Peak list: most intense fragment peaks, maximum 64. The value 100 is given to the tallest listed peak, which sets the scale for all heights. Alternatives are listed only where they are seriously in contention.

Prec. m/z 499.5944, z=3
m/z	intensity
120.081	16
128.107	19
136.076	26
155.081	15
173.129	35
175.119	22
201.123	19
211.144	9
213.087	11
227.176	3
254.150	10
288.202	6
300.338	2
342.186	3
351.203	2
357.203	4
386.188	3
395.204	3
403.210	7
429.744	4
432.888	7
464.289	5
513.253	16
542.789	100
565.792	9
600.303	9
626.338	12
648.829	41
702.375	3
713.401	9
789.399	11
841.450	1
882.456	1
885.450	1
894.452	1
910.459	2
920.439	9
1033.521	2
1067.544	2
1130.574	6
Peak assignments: y1 at 175.119 | y3 at 403.210 | y5 at 702.375 | y6²⁺ at 429.744 | y8²⁺ at 542.789 | y9²⁺ at 600.303 | y10²⁺ at 648.829 | y10³⁺ at 432.888 | b2 at 201.123 | y3-NH3 at 386.188 | y6-NH3 at 841.450 | y8-NH3 at 1067.544 | a2 at 173.129 | int PD at 213.087 | int LPM at 342.186
ID: VTPDPERWLPMR (confidence 99%)
Molecular formula: C67H105N19O18S | Calculated mass: 1495.7606 Da | Intensity explained: 57% | Source protein: Signal recognition particle subunit SRP72 (Srp72, F8VQC1) | Position in protein: 570-581 | Organism: Mus musculus | Order not fixed by the main ion series: V1-T2, P5-E6, W8-L9, P10-M11
Likely interfering peptide: IPGVPIMYLSNHR, charge 3, m/z 499.61; its peaks: b2 at 211.144 | b5 at 464.289 | y4 at 513.253 | y5 at 626.338 | y6 at 789.399 | y7 at 920.439 | y8 at 1033.521 | y9 at 1130.574

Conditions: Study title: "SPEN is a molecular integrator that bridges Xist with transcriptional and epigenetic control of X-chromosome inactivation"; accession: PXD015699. Taxon: Mus musculus. The sample: material: nuclear extract; extract: GFP-trap immunoprecipitate. Peptides were generated by digestion with trypsin. Mass spectrometer: Q Exactive HF-X. Fragmentation method: HCD.